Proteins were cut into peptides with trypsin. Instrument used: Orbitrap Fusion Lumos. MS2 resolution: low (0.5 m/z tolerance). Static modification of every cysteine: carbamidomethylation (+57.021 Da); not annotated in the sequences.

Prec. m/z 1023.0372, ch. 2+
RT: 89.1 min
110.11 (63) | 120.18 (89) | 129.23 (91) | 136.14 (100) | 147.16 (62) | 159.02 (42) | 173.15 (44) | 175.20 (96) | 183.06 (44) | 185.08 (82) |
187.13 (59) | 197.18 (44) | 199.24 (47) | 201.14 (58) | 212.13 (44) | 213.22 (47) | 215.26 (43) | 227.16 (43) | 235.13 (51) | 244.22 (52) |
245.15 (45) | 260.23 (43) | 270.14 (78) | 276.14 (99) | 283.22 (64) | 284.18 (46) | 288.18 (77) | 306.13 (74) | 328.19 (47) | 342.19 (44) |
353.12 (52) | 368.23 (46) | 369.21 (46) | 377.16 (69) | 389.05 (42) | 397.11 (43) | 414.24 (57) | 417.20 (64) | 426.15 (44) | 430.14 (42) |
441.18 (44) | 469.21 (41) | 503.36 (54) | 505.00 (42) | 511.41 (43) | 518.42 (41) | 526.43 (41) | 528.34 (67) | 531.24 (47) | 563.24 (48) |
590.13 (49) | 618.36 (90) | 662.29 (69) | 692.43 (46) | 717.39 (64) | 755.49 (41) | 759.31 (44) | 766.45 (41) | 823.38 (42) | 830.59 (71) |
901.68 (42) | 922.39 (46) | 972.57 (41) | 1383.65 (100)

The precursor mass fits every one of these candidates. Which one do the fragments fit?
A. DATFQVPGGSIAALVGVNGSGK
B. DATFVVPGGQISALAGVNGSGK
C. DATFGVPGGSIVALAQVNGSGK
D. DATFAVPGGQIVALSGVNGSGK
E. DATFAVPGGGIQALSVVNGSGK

The answer is DATFQVPGGSIAALVGVNGSGK, option A. Ion types: b and y; matched: 13 for A, 5 for B, 3 for C, 5 for D and 4 for E.

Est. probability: 99%
Fragment annotation:
1383.65: y16
618.36: y7
120.18: Imm-F
270.14: b3-H2O
288.18: b3
830.59: y9
662.29: b6
717.39: y8
417.20: b4-H2O
147.16: y1
187.13: b2
563.24: b5
692.43: y16^2+
759.31: b7
260.23: a3
901.68: y10
159.02: a2
972.57: y11